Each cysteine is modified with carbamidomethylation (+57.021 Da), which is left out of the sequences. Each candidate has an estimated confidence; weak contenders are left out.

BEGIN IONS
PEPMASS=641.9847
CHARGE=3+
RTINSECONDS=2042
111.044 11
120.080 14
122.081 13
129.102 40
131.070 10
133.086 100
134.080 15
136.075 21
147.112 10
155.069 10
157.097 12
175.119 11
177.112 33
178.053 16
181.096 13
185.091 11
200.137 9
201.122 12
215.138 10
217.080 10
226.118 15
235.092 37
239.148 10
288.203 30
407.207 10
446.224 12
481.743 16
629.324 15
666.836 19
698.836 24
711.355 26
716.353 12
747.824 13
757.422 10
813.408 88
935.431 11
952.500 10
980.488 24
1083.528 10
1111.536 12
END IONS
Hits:
1) RWPSPSPTAMPSPEDLR, probability 90%
Modified residues: none
Theoretical neutral mass: 1922.9309 Da
Precursor mass error: +0.7 ppm
Bond coverage: 7 of 16
Protein's organism: Homo sapiens
Neutral mass: 1922.932 Da
Order not fixed by the main ion series: R1-S6, P7-A9, P13-D15
Peak annotations: 175.119 y1; 288.203 y2; 407.207 y7^2; 446.224 b8-18^2; 481.743 b9-18^2; 629.324 y5; 711.355 b6; 716.353 y6; 813.408 y7; 952.500 a9; 980.488 b9; 1111.536 b10

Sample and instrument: This sample is of Homo sapiens origin. Sample details: material: seminal plasma. For these spectra the fragmentation method was HCD.